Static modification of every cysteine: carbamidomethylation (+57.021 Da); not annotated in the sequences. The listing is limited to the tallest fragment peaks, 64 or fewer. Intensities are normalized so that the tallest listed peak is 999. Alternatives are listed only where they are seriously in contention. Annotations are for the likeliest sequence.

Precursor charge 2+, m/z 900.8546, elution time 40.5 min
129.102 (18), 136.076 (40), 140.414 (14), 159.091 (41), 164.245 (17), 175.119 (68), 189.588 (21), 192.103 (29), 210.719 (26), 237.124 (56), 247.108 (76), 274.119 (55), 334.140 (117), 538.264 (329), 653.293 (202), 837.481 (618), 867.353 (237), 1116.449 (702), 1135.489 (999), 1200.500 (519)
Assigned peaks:
- 175.119: y1
- 538.264: y4
- 653.293: y5
- 1116.449: y9
- 247.108: b2-H2O
- 334.140: b3-H2O
- 237.124: a2
- 136.076: Imm-Y
- 159.091: Imm-W
ID: YTSWM[Oxidation]NAM[Oxidation]MDSFER (60%); else YTSWM[Oxidation]NAMM[Oxidation]DSFER (30%)

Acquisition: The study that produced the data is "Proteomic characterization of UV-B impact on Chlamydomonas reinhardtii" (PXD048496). Sample from Chlamydomonas reinhardtii. Experimental condition: material: cells, membrane-enriched pellet; treatment: control (UV-B blocked); time: 16 h; medium: High Salt Medium. Enzyme used for proteolysis: trypsin. MS/MS acquired on Q Exactive HF.